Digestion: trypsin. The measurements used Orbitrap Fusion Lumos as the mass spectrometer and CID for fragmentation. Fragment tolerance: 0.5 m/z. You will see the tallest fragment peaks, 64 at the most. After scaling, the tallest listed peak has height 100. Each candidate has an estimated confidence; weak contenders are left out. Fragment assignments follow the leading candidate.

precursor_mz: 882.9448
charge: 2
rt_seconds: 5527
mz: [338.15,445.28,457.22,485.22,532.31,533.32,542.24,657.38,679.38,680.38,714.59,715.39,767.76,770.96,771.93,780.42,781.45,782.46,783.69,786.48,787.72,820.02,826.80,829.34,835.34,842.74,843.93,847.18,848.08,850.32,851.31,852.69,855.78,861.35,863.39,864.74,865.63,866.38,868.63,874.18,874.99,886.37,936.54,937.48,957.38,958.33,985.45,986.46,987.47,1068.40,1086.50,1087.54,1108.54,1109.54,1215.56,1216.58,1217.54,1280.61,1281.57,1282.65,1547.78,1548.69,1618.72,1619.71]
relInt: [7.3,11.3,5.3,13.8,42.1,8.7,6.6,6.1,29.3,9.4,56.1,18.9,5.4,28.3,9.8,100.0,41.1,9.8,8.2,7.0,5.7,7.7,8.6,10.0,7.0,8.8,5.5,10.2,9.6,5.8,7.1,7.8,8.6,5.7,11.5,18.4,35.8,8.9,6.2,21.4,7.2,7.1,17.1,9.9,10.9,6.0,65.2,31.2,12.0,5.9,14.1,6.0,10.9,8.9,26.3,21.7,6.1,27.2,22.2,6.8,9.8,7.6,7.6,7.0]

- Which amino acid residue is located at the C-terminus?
  Lysine (K).

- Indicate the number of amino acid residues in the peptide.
  A total of 17 residues.

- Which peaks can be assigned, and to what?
  445.28	y4
532.31	y5 +S
679.38	y6 +F
780.42	y7 +T
936.54	y9 +GV
1108.54	y11 +GD
1280.61	y13 +GD
714.59	y14++ +F
770.96	y15++ +L
338.15	b3 +(pyro)-QIL
485.22	b4 +F
542.24	b5 +G
657.38	b6 +D
829.34	b8 +GD
886.37	b9 +G
985.45	b10 +V
1086.50	b11 +T
1547.78	b15
1618.72	b16 +A
861.35	y8-H2O
1068.40	b11-H2O
1215.56	b12-H2O
457.22	a4
874.18	precursor-H2O++
533.32	y5 13C
680.38	y6 13C
781.45	y7 13C
937.48	y9 13C
986.46	b10 13C
1087.54	b11 13C
1109.54	y11 13C
1281.57	y13 13C
1548.69	b15 13C
1619.71	b16 13C

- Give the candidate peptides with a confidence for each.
  * (pyro)-QILFGDGDGVTFSNLAK [0.99]